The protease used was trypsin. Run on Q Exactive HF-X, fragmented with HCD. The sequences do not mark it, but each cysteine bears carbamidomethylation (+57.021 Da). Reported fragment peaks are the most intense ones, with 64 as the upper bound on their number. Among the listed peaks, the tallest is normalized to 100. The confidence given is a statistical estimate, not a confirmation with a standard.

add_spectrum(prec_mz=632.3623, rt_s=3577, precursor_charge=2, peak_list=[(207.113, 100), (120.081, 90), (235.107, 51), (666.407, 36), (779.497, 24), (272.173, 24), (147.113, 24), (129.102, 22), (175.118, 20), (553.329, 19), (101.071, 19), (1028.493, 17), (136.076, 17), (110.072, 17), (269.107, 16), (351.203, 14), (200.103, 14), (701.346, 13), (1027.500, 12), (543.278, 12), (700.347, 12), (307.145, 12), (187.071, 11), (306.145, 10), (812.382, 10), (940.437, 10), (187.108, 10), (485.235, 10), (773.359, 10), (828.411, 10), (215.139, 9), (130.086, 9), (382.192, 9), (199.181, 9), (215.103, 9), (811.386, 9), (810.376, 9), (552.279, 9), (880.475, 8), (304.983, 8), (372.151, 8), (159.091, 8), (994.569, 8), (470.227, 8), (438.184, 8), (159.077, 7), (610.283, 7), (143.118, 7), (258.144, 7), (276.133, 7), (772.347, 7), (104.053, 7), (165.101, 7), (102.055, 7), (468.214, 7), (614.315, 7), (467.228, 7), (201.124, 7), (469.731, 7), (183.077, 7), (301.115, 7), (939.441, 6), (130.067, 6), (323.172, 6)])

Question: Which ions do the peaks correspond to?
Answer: {"175.12": "y1", "553.33": "y4", "666.41": "y5", "779.50": "y6", "187.07": "b2", "372.15": "b4", "485.24": "b5", "467.23": "b5-H2O", "468.21": "b5-NH3", "159.08": "a2", "101.07": "imm(Q)", "110.07": "imm(H)"}

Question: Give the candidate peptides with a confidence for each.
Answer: ADANLILHQLR (prob. 0.99)

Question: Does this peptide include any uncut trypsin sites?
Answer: It has none.

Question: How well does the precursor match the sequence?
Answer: Referenced to the computed m/z of 632.3620, the error is +0.4 ppm.

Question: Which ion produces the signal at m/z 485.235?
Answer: The identity of the m/z 485.235 peak is b5: the first 5 residues (ADANL), charge 1+.